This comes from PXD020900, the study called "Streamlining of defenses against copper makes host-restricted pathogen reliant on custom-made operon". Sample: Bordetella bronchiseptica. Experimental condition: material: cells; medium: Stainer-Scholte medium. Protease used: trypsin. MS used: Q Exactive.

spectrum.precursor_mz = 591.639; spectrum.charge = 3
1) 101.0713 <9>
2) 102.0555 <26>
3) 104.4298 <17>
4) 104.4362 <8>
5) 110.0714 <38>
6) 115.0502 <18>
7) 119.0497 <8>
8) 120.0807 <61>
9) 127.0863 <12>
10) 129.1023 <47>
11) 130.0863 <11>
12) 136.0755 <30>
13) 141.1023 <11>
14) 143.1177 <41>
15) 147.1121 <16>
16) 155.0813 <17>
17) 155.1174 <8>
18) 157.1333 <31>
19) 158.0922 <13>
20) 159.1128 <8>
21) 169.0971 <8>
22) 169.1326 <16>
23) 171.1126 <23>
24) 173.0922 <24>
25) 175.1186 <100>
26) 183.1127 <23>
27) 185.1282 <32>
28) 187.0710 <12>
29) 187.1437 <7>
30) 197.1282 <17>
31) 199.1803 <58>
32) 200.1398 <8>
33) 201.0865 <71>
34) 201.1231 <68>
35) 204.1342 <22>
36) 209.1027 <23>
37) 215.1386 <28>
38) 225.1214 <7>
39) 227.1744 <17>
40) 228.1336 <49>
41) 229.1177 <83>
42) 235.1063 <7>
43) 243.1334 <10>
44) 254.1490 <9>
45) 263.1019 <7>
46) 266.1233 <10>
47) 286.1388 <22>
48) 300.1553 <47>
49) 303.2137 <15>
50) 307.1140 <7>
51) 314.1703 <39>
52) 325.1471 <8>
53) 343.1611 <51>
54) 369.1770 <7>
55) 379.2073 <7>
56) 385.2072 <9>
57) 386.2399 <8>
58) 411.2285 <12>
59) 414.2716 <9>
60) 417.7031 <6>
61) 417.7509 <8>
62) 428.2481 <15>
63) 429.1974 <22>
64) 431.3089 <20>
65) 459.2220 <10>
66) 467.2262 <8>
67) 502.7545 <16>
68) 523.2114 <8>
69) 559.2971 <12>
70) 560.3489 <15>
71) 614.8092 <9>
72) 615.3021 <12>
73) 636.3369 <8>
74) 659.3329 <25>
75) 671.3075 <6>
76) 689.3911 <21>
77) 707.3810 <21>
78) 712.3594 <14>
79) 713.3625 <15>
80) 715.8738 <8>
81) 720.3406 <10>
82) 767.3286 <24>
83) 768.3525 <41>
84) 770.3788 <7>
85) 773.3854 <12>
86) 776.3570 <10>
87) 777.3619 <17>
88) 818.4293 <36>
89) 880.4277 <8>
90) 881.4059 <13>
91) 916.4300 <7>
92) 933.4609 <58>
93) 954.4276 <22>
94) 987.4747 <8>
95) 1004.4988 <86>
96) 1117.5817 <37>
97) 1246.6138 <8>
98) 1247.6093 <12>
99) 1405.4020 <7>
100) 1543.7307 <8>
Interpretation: GGLDLAELADEEEKKR, 0.99
Modified residues: none
Explained intensity: 40%
Backbone bonds with an ion: 14 of 15
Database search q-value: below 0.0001
From protein: Chaperone protein HtpG (htpG, Q7WQ31)
Protein's organism: Bordetella bronchiseptica
Measured neutral mass: 1771.895 Da
Interpreted peaks:
- 175.1186: y1
- 303.2137: y2
- 431.3089: y3
- 560.3489: y4
- 689.3911: y5
- 818.4293: y6
- 933.4609: y7
- 467.2262: y7^2
- 1004.4988: y8
- 502.7545: y8^2
- 1117.5817: y9
- 559.2971: y9^2
- 1246.6138: y10
- 659.3329: y11^2
- 715.8738: y12^2
- 773.3854: y13^2
- 115.0502: b2
- 228.1336: b3
- 343.1611: b4
- 158.0922: y1-17
- 916.4300: y7-17
- 987.4747: y8-17
- 614.8092: y10-18^2
- 615.3021: y10-17^2
- 325.1471: b4-18
- 200.1398: a3
- 286.1388: int. GLD
- 300.1553: int. DLA
- 314.1703: int. LAE
- 385.2072: int. AELA
- 386.2399: int. EKK
- 429.1974: int. DLAE
- 102.0555: E immonium
- 1247.6093: y10+i
Further peaks fit a co-eluting peptide: AHGLADSDILGPVM[Oxidation]GDGK, charge 3, m/z 590.29; its peaks: y1 147.1121, y2 204.1342, b2 209.1027, b3 266.1233, b4 379.2073, b8 767.3286, y8 776.3570